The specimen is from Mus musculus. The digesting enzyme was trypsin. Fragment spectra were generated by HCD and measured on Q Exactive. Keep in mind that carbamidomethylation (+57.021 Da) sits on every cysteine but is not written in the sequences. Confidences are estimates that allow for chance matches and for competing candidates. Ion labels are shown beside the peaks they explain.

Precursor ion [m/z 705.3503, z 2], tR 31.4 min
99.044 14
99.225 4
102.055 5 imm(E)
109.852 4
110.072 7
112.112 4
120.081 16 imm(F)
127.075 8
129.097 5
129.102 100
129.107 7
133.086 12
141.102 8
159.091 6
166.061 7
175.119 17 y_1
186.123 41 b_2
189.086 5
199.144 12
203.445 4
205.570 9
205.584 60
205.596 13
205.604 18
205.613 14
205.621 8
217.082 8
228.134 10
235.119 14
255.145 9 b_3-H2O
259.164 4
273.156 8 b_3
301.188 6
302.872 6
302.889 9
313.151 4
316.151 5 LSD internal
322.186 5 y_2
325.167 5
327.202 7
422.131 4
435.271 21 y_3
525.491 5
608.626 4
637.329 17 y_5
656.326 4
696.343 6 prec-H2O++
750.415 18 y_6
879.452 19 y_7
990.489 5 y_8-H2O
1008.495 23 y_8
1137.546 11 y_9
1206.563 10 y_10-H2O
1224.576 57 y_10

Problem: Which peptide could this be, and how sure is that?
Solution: GKSEEELSDLFR, firm

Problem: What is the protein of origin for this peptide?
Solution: Troponin C, slow skeletal and cardiac muscles (Tnnc1, P19123), residues 91 to 102.

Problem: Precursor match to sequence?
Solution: Computed m/z 705.3490, giving +1.9 ppm error.